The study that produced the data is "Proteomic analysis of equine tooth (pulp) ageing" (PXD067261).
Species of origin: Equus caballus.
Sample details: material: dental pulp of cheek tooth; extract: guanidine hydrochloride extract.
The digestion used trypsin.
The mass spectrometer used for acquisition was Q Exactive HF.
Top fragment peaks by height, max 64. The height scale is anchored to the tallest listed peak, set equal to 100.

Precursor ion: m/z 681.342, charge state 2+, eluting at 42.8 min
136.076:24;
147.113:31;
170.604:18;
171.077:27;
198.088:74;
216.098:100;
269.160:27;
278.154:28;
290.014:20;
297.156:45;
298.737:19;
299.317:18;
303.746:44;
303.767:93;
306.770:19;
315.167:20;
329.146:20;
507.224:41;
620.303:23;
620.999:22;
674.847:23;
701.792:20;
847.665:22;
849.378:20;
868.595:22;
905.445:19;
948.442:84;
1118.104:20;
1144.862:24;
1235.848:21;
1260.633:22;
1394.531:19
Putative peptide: GASVVVNDLGGDMK (0.99)
PTMs: none
Calculated monoisotopic mass: 1360.6657 Da
Matched intensity: 47%
Bonds covered: 8 of 13
Precursor neutral mass: 1360.669 Da
Stretches of unproven order: G1-S3, N7-D8, G10-D12
Peak annotations:
136.076:24 (none);
147.113:31 (y1);
170.604:18 (none);
171.077:27 (none);
198.088:74 (b3-H2O);
216.098:100 (b3);
269.160:27 (none);
278.154:28 (y2);
290.014:20 (none);
297.156:45 (b4-H2O);
298.737:19 (none);
299.317:18 (none);
303.746:44 (none);
303.767:93 (none);
306.770:19 (none);
315.167:20 (b4);
329.146:20 (VND internal);
507.224:41 (y5);
620.303:23 (y6);
620.999:22 (none);
674.847:23 (none);
701.792:20 (none);
847.665:22 (none);
849.378:20 (y8);
868.595:22 (none);
905.445:19 (none);
948.442:84 (y9);
1118.104:20 (none);
1144.862:24 (none);
1235.848:21 (none);
1260.633:22 (none);
1394.531:19 (none)